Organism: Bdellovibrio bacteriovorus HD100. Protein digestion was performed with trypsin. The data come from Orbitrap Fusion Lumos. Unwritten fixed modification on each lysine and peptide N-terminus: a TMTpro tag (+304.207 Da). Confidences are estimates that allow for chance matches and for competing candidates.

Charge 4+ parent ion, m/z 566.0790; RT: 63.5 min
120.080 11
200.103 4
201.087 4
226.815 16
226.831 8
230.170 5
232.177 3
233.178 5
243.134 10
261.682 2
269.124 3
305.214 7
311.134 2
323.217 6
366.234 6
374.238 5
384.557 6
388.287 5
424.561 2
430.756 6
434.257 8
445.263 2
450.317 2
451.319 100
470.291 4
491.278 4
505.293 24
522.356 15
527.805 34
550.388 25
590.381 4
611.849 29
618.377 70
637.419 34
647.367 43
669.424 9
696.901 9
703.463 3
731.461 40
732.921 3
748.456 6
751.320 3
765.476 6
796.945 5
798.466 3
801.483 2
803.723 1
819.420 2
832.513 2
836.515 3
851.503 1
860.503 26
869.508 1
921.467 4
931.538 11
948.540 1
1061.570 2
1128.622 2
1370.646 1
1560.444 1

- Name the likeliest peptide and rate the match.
  SKDDPAAVAEFAK - secure, 99%

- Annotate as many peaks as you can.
  m/z 120.080: F immonium
m/z 201.087: int AE
m/z 261.682: y2 2+
m/z 305.214: cleaved tag
m/z 451.319: y1
m/z 470.291: b3 2+
m/z 522.356: y2
m/z 527.805: b4 2+
m/z 611.849: b6 2+
m/z 647.367: b7 2+
m/z 669.424: y3
m/z 696.901: b8 2+
m/z 796.945: b10 2+
m/z 798.466: y4
m/z 869.508: y5
Likely also present: EAILEAQSVK, charge 3, m/z 566.01; its peaks: b2 505.293, y2 550.388, b3 618.377, y3 637.419, b4 731.461, y4 765.476, y5 836.515, b5 860.503, b6 931.538